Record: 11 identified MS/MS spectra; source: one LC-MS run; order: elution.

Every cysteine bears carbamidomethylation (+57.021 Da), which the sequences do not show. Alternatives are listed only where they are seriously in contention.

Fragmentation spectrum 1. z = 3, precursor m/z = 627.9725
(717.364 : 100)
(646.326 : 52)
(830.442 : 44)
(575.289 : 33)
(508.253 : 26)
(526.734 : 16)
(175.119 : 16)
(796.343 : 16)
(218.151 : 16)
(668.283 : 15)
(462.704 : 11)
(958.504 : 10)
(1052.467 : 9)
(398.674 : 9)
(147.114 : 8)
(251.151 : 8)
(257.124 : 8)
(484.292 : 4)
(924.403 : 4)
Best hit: HLEQCQQQLAASNQAR [almost certain, 99%]
Protein's organism: Pseudomonas putida
Labelled peaks: y1 175.119; b2 251.151; int QQ 257.124; b6^2 398.674; b7^2 462.704; b4 508.253; b8^2 526.734; y5 575.289; y6 646.326; b5 668.283; y7 717.364; b6 796.343; y8 830.442; b7 924.403; y9 958.504; b8 1052.467

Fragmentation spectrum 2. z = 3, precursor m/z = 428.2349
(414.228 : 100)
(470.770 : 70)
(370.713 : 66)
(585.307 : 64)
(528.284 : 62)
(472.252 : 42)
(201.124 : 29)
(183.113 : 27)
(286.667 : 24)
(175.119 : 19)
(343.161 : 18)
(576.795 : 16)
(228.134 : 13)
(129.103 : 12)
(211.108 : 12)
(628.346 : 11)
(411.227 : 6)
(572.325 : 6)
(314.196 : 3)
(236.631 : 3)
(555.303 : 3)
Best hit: LNDLSPAPGSRR [almost certain, 99%]
Protein's organism: Pseudomonas putida
Labelled peaks: y1 175.119; int LS-18 183.113; int LS 201.124; b2-17 211.108; b2 228.134; y5^2 286.667; y2-17 314.196; b3 343.161; y7^2 370.713; y8^2 414.228; y9^2 470.770; y10^2 528.284; y5-17 555.303; y5 572.325; y11-17^2 576.795; y11^2 585.307

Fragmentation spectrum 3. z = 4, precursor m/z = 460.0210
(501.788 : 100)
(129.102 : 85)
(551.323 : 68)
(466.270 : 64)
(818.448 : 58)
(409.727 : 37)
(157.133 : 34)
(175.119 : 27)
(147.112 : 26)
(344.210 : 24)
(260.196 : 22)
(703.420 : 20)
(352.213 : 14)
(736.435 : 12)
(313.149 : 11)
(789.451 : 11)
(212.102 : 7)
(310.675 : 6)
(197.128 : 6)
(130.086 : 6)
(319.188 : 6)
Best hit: VKPNTPVVAIDTNGKKR [highly likely, 90%]
Protein's organism: Pseudomonas putida
Labelled peaks: y1 175.119; int PV 197.128; int PN 212.102; b6-17^2 310.675; int PNT 313.149; b6^2 319.188; y6^2 352.213; y7^2 409.727; y8^2 466.270; y9^2 501.788; y10^2 551.323; y6 703.420; b7 736.435; y7 818.448

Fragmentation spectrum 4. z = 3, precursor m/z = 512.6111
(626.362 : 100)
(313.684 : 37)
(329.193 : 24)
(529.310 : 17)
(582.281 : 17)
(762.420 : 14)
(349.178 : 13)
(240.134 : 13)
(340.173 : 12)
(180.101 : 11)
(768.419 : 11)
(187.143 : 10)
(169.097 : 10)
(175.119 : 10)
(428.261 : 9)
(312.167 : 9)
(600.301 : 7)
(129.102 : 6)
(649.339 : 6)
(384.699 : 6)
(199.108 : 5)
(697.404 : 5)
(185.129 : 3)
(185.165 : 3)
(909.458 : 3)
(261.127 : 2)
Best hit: QATPTTPAAAPTVPGR [highly likely, 90%]
Protein's organism: Pseudomonas putida
Labelled peaks: int PA 169.097; y1 175.119; int TP 199.108; int PAA 240.134; y3-17 312.167; y6^2 313.684; y3 329.193; y4 428.261; y5 529.310; b6 600.301; y6 626.362; y7 697.404

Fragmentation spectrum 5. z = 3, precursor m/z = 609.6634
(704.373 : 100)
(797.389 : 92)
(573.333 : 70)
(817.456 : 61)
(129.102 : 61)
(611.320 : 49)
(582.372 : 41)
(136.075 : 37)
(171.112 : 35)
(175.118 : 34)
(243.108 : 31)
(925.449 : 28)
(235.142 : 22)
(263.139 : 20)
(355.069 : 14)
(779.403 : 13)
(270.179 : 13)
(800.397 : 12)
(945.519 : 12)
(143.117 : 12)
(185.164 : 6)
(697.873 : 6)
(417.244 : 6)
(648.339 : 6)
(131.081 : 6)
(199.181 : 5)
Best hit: LGVYVLEKQPNTFYR [almost certain, 99%]
Protein's organism: Pseudomonas putida
Labelled peaks: immonium Y 136.075; a2 143.117; b2 171.112; y1 175.118; b3 270.179; y10^2 648.339; y11^2 697.873; y12^2 779.403; y6 797.389; y7 925.449
Looks chimeric with: SANQLMGVLER/2 at m/z 609.32, with y3 417.244; y5 573.333; y6 704.373; y7 817.456; y8 945.519

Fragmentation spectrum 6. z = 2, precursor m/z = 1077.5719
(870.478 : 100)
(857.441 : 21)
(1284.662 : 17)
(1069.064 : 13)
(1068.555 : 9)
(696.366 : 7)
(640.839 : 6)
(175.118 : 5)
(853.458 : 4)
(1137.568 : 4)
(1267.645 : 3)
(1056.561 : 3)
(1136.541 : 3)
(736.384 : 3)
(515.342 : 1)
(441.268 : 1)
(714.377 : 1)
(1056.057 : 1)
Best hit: LVIDLETNGTLDPEEAIRR [highly likely, 90%]
Protein's organism: Pseudomonas putida
Labelled peaks: y1 175.118; b4 441.268; y4 515.342; int PEEAIR 696.366; y13^2 736.384; y7-17 853.458; y15^2 857.441; y7 870.478; b10 1056.561; p-18^2 1068.555; p-17^2 1069.064; b12-17 1267.645; b12 1284.662

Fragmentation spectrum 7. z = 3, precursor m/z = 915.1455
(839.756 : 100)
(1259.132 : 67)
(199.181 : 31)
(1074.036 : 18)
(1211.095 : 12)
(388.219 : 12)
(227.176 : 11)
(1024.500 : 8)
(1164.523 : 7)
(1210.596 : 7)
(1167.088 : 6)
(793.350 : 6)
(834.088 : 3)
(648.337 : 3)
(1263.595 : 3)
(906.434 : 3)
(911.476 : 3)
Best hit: ILPSSVVNDAVKEKVEEIETEQMR [highly likely, 90%]
Protein's organism: Pseudomonas putida
Labelled peaks: a2 199.181; b2 227.176; y6 793.350; y22^3 839.756; y7 906.434; y17^2 1024.500; y18^2 1074.036; y9 1164.523; y20^2 1167.088; y21^2 1210.596; y21^2 13C 1211.095; y22^2 1259.132; y10 1263.595

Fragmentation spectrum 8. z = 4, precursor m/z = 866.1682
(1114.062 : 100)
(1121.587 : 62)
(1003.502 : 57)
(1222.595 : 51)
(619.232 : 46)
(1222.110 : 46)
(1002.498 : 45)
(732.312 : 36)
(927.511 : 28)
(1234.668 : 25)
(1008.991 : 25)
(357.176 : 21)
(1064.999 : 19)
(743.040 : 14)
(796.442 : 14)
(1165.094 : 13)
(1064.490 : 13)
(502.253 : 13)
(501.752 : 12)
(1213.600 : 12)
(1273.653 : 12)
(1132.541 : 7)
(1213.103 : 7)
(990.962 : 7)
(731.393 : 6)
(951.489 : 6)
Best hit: CMQQALSTVDTPIDYLNTHGTSTPVGDVAEIK [highly likely, 90%]
Protein's organism: Pseudomonas putida
Labelled peaks: b5 619.232; y7 731.393; b6 732.312; y21^3 743.040; y9 927.511; y18^2 951.489; y19^2 1008.991; y21^2 1114.062; y23-18^2 1213.103; y23-17^2 1213.600; y23^2 1222.110; y13 1273.653

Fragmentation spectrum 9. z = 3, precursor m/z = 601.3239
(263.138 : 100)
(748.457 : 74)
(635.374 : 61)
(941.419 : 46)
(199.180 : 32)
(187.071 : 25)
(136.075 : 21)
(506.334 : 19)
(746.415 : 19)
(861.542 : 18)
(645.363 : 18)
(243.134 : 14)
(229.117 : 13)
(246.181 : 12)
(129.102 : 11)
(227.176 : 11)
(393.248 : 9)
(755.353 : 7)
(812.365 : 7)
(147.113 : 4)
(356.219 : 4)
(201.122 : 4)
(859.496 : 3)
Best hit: VPDIGSGEGEIIELFVK [almost certain, 99%]
Protein's organism: Pseudomonas putida
Labelled peaks: y1-18 129.102; y1 147.113; int GE 187.071; int II-28 199.180; int DI-28 201.122; int II 227.176; int DI 229.117; int EI 243.134; y2 246.181; int EII 356.219; y3 393.248; y4 506.334; y5 635.374; y6 748.457; b8 755.353; b9 812.365; y7 861.542; b10 941.419

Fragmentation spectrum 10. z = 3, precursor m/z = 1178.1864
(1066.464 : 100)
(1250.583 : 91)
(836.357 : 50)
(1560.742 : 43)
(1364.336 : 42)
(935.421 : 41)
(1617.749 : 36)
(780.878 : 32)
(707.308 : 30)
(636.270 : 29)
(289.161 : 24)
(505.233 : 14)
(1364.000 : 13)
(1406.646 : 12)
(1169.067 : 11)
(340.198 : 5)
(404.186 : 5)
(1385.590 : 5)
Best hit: GAGTNESDNVEELSYEGYGPGGVAIMVEAMTDNR [highly likely, 90%]
Protein's organism: Pseudomonas putida
Labelled peaks: y2 289.161; y3 404.186; y4 505.233; y5 636.270; y6 707.308; y15^2 780.878; y7 836.357; y8 935.421; y9 1066.464; y11 1250.583; b14-18 1385.590; y15 1560.742; y16 1617.749

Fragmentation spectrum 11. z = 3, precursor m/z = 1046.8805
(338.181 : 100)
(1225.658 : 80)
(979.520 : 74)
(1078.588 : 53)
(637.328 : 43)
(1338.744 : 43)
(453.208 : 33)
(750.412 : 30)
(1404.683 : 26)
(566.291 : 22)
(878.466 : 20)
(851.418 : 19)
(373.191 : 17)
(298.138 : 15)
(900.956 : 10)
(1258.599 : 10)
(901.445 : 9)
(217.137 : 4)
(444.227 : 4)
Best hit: MIQAPILHVNGDDPEAVLFVTQLAIDYR [almost certain, 99%]
Protein's organism: Pseudomonas putida
Labelled peaks: a2 217.137; int PEA 298.138; y2 338.181; b3 373.191; b4 444.227; y3 453.208; y4 566.291; y5 637.328; y6 750.412; b16^2 851.418; y7 878.466; b17^2 900.956; y8 979.520; y9 1078.588; y10 1225.658; y11 1338.744; b13 1404.683

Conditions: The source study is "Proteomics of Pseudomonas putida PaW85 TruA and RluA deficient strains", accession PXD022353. Source organism: Pseudomonas putida KT2440. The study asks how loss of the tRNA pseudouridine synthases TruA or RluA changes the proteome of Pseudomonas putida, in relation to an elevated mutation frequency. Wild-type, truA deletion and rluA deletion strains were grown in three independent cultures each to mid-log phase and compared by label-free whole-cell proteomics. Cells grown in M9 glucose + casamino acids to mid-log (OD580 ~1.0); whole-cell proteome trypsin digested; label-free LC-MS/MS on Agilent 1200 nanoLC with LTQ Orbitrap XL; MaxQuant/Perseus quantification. The sample: strain: PaW85 (KT2440 isogenic); material: whole cells; genotype: truA deletion; medium: M9 glucose + casamino acids; time: mid-log phase. The sample was digested using trypsin. These spectra were measured on LTQ Orbitrap XL.